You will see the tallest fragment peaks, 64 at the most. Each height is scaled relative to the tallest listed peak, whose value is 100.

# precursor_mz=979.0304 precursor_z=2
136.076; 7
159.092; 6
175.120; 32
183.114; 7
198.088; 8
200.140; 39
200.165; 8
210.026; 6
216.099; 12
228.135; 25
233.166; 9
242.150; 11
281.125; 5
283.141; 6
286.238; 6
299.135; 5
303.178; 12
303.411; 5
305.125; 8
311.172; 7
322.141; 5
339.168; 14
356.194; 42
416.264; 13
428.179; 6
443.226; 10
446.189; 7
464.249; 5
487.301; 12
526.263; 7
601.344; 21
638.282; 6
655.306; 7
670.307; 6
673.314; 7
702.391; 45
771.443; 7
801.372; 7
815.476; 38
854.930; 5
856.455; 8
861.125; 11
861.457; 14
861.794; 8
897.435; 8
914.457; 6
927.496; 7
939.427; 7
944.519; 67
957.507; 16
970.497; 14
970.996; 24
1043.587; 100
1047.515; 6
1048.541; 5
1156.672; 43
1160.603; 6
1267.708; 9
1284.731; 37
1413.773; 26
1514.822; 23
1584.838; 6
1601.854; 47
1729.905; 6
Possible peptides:
1) NLQSTEQIVELTNALQR - 0.90
Modifications: none
Monoisotopic mass: 1956.0276 Da
Intensity explained: 77%
Bonds covered: 15 of 16
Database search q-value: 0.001
From protein: Beta-N-acetylglucosaminidase (nagZ, A0A0S4KNX7)
Location: 43-59
Protein's organism: Candidatus Nitrospira
Fragment matches: 175.120 y1, 303.178 y2, 416.264 y3, 487.301 y4, 601.344 y5, 702.391 y6, 815.476 y7, 944.519 y8, 1043.587 y9, 1156.672 y10, 1284.731 y11, 1413.773 y12, 1514.822 y13, 1601.854 y14, 1729.905 y15, 228.135 b2, 356.194 b3, 443.226 b4, 673.314 b6, 801.372 b7, 914.457 b8, 927.496 y8-NH3, 464.249 y8-NH3²⁺, 1267.708 y11-NH3, 1584.838 y14-NH3, 856.455 y15-H2O²⁺, 339.168 b3-NH3, 526.263 b5-H2O, 655.306 b6-H2O, 897.435 b8-NH3, 200.140 a2, 198.088 internal QS-H2O, 216.099 internal QS, 242.150 internal LQ, 446.189 internal QSTE

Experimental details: organism=Candidatus Nitrospira inopinata. The digestion used trypsin. MS2 spectra: HCD, acquired on Q Exactive HF.